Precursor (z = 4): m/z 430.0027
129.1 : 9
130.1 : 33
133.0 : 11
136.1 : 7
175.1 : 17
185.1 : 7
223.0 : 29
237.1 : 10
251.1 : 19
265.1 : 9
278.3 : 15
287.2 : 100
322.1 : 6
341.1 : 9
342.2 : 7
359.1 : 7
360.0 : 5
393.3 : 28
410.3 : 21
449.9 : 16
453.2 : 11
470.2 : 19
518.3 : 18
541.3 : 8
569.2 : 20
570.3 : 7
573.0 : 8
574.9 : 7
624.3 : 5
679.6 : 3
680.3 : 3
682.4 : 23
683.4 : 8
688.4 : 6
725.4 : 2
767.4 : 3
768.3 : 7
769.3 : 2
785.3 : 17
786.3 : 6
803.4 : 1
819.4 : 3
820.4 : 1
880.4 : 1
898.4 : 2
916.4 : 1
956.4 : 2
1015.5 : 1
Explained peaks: y1 = 175.1, y4^2 = 287.2, y6 = 785.3, y6^2 = 393.3, y7 = 898.4, y7^2 = 449.9, y8^2 = 518.3, y9^2 = 574.9, y10^2 = 624.3, b1 = 130.1, b4 = 470.2, b5 = 569.2, b6 = 682.4, b7 = 819.4, b7^2 = 410.3, b10^2 = 573.0, y6-18 = 767.4, y6-17 = 768.3, y11-18^2 = 679.6, b4-17 = 453.2, a5 = 541.3, b5 13C = 570.3, b6 13C = 683.4, y6-17 13C = 769.3, y6 13C = 786.3, b7 13C = 820.4
Candidates:
1. (ac)-SVLQVLHIPDERLR [90%]
Calculated monoisotopic mass: 1715.9683 Da
Backbone bonds with an ion: 8 of 13
Stretches of unproven order: V2-Q4, P9-D10, E11-L13

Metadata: The digestion used trypsin. Data were collected with HCD fragmentation on Orbitrap Fusion. Low-resolution MS/MS; allow 0.5 m/z on fragment masses.